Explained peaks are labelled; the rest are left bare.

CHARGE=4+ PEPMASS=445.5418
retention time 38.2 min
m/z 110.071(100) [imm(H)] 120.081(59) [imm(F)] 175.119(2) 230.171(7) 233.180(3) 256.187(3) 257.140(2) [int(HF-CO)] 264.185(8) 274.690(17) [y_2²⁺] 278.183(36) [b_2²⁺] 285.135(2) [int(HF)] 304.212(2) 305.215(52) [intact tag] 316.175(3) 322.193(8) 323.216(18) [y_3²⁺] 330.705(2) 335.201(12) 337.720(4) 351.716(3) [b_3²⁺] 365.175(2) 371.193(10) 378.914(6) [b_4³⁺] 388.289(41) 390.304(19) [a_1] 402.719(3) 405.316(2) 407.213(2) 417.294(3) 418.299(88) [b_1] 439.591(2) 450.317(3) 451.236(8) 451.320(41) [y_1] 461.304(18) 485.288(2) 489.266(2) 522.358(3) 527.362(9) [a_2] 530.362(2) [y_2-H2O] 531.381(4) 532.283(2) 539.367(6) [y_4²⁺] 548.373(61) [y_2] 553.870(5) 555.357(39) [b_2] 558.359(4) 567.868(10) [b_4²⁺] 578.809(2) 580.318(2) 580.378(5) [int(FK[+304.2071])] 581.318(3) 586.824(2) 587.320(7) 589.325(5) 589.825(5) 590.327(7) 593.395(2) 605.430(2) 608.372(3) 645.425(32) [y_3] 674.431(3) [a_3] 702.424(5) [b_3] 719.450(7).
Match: [+304.2071]-IHFK[+304.2071]PPK[+304.2071] - very strong
Theoretical neutral mass: 1778.1388 Da; Mass error: -0.4 ppm; Matched intensity: 74%; Backbone bonds with an ion: 6 of 6; Measured neutral mass: 1778.138 Da

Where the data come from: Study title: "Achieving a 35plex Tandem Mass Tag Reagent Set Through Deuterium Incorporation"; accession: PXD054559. Source organism: Homo sapiens. Conditions of this sample: material: cells. The digesting enzyme was trypsin. Fragmentation was done with HCD.